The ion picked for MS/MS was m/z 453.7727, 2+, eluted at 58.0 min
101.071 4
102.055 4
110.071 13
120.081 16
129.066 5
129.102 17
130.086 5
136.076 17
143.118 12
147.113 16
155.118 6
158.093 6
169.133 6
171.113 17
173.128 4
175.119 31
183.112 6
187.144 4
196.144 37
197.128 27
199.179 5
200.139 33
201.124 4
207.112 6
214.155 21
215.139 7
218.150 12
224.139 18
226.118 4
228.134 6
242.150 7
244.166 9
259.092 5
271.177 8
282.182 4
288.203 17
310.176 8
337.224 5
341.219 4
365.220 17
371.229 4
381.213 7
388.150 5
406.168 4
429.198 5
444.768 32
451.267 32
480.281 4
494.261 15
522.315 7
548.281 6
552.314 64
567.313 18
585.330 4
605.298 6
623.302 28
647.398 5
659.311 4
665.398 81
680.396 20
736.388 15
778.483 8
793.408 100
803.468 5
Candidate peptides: {"QLLTYIR": "near certain"}
Modified residues: none
Calculated monoisotopic mass: 905.5335 Da
Mass error: -2.9 ppm
Share of listed intensity explained: 38%
From protein: COP9 signalosome complex subunit 2 (COPS2, P61201)
Residues: 94-100
Taxon: Homo sapiens
Residues whose order the peaks leave open: none
Annotated peaks: 665.40 y5, 552.31 y4, 444.77 precursor-H2O(2+), 451.27 y3, 175.12 y1, 214.16 a2, 224.14 b2-H2O, 288.20 y2, 136.08 immonium Y, 778.48 y6, 271.18 y2-NH3, 242.15 b2, 158.09 y1-NH3, 337.22 b3-H2O, 101.07 a1
Apparently also in the isolation window: IGIEEFAK, 2+, precursor 453.75. Ions: 147.11 y1, 171.11 b2, 218.15 y2, 365.22 y3, 494.26 y4, 623.30 y5, 736.39 y6, 793.41 y7

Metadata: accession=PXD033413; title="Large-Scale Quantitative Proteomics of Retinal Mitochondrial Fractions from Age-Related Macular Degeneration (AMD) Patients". Sampled organism(s): Homo sapiens. The sample: material: retinal pigment epithelium, organelle-enriched fraction; clinical group: early AMD (Minnesota Grading System stage 2). Protease used: trypsin. For these measurements the instrument was Orbitrap Fusion Lumos.